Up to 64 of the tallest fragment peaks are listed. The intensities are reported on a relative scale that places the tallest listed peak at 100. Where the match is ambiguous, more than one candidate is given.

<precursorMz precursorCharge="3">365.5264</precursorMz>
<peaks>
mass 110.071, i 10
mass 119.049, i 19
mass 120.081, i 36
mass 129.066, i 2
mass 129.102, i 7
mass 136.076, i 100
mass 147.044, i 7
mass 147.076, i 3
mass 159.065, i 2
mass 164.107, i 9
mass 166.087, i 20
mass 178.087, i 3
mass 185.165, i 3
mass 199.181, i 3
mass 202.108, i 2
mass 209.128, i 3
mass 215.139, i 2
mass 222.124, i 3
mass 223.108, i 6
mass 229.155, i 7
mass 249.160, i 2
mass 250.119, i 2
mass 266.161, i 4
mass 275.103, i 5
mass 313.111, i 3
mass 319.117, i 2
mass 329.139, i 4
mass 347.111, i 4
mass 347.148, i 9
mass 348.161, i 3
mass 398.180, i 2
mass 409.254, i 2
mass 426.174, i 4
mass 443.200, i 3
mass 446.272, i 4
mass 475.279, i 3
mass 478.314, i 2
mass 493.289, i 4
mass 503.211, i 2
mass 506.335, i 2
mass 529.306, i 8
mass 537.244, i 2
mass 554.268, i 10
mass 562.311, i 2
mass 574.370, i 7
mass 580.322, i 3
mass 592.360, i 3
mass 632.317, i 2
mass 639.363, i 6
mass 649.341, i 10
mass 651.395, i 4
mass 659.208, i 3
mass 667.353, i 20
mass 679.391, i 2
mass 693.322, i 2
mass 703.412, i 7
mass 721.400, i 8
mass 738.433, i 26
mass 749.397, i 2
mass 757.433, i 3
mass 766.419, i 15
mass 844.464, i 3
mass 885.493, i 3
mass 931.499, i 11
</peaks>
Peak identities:
| m/z | ion |
|---|---|
| 110.071 | immonium H |
| 120.081 | immonium F |
| 136.076 | immonium Y |
| 166.087 | y1 |
| 223.108 | a2 |
| 266.161 | internal HK |
| 426.174 | internal SSNH |
| 478.314 | internal HKLV |
| 493.289 | internal NHKL |
| 506.335 | y4 |
| 757.433 | y6 |
| 844.464 | y7 |
| 931.499 | y8 |
Best hit: YSSNHKLVF
Estimated confidence: firm, 99%
Competing matches: none close
Chemical formula: C51H75N13O14; Calculated mass: 1093.5556 Da; Error: +1.6 ppm; Matched intensity: 43%; Bond coverage: 5 of 8; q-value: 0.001; Source protein: DNA damage-binding protein 1 (DDB1, Q16531); Measured neutral mass: 1093.557 Da; Residues whose order the peaks leave open: N4-H5, K6-V8

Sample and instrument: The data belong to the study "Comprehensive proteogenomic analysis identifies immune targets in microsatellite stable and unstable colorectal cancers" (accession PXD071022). The sample is from Homo sapiens. There was no protease digestion in this experiment. These spectra were measured on Orbitrap Ascend.